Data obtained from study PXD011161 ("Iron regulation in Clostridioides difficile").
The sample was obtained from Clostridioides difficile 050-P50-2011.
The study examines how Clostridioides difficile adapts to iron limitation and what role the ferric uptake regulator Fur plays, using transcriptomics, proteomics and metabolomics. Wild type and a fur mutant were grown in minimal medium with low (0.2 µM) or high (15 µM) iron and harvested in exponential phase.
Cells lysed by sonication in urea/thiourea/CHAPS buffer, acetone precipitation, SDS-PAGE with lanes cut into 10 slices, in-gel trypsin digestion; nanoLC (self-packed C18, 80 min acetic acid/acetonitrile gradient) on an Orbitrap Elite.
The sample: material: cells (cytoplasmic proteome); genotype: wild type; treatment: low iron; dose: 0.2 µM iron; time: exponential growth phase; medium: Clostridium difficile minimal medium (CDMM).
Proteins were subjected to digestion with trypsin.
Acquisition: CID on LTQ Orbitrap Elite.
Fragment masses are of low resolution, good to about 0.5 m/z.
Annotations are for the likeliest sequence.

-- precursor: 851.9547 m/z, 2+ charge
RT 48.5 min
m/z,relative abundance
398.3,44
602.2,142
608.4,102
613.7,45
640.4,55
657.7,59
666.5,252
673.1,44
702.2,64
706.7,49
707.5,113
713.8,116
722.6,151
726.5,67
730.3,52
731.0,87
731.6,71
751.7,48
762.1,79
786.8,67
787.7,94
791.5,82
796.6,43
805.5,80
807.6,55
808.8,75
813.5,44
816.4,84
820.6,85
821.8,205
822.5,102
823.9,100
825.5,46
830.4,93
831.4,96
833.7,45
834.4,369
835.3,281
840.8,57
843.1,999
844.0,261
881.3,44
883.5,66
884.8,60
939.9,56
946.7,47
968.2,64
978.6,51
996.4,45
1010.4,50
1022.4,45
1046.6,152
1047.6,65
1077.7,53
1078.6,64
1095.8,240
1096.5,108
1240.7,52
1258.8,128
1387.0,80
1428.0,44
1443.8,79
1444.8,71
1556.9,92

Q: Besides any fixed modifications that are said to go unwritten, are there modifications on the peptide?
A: No modification to report.

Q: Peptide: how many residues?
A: 14 residues long.

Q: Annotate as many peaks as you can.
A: 608.4 -> y5+, 707.5 -> y6+, 820.6 -> y7+, 1046.6 -> y9+, 602.2 -> y10++, 666.5 -> y11++, 731.0 -> y12++, 787.7 -> y13++, 883.5 -> b7+, 1095.8 -> b9+, 1258.8 -> b10+, 1556.9 -> b13+, 640.4 -> b5-NH3+, 978.6 -> b8-H2O+, 1077.7 -> b9-H2O+, 1078.6 -> b9-NH3+, 1240.7 -> b10-H2O+, 726.5 -> a6+, 843.1 -> p-H2O++, 1047.6 -> y9+ 13C

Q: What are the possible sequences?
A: EIEERPEIVYQGIK
Confidence in the match: 99%

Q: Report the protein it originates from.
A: Electron transfer protein (prdC, A0AAX3H034), residues 128 to 141.

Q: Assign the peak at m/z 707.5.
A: The identity of the m/z 707.5 peak is y6+: the last 6 residues (VYQGIK), charge 1+.

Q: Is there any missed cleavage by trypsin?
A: No site was missed.